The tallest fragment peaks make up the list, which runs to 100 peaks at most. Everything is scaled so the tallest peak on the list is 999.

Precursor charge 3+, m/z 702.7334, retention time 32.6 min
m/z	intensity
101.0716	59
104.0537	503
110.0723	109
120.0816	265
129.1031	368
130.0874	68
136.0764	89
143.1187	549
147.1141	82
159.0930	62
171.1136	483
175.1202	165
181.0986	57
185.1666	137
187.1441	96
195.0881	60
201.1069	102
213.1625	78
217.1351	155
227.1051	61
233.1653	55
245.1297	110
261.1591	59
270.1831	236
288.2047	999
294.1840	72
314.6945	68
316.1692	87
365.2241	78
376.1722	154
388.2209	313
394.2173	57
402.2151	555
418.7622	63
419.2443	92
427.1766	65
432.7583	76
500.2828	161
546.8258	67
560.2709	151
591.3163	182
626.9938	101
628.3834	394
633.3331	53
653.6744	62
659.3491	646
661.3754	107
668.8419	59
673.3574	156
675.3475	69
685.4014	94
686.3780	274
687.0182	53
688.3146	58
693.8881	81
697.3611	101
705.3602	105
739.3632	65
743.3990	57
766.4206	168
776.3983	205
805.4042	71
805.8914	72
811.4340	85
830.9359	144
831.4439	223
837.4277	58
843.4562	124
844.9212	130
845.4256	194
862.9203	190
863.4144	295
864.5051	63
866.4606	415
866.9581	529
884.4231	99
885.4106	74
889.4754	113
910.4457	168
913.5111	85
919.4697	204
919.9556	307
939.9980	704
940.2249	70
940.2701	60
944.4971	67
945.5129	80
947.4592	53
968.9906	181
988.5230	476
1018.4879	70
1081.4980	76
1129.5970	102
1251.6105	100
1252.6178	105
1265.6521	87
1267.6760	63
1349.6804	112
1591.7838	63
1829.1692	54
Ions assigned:
- 101.0716: a2
- 110.0723: imm(H)
- 120.0816: imm(F)
- 129.1031: y1-H2O
- 130.0874: y1-NH3
- 147.1141: y1
- 388.2209: y4
- 394.2173: b4
- 432.7583: b8++
- 560.2709: y6
- 673.3574: y7
- 743.3990: y16-NH3++
- 843.4562: y9
- 864.5051: b8
- 944.4971: y10
- 1129.5970: y13
Peptide call: AGHKPLFLLGGATGLIGDPSGK
Confidence: 90%
Runners-up: n/a
PTMs: none; Molecular formula: C96H156N26O27; Theoretical neutral mass: 2105.1633 Da; Explained intensity: 13%; Bond coverage: 9 of 21; Protein: Tyrosine--tRNA ligase (tyrS, A0A4P6HU74); Protein positions: 61-82; Neutral mass: 2105.178 Da
Probably co-isolated: MPFAEAIRDYGLDKPDIR (3+, m/z 703.03): y1 175.1202, y2 288.2047, b3 376.1722, y4 500.2828, y5 628.3834, y8 913.5111

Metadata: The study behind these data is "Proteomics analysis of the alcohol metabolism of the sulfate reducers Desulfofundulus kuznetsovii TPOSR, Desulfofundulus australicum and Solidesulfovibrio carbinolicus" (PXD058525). The sample: material: cells; genotype: wild type; treatment: electron donor: methanol; dose: 20 mM; medium: sulfate basal medium with cobalt and vitamin B12; time: mid-exponential phase. Proteins were proteolysed with trypsin. Instrument and fragmentation method: Orbitrap Exploris 480, HCD.